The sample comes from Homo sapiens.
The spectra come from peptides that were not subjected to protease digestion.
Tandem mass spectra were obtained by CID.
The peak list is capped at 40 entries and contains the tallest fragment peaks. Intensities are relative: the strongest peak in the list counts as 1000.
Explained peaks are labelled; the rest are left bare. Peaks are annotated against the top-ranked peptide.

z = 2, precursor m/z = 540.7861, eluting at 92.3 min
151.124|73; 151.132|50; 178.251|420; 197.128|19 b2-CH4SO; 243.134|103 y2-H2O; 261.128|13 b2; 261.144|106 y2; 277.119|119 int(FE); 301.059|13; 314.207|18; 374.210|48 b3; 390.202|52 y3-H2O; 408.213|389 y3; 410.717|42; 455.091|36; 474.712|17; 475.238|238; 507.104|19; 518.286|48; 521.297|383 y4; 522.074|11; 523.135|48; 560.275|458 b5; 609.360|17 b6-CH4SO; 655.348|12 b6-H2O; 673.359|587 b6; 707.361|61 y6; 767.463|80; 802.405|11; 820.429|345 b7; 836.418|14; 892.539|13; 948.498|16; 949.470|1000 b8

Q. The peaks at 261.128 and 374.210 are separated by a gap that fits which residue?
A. The two peaks differ by 113.082; this matches leucine or isoleucine (L/I), residue mass 113.084.

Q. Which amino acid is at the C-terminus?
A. Leucine or isoleucine [L/I].

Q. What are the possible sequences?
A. M(ox)LIGEIFEL (prob. 99%)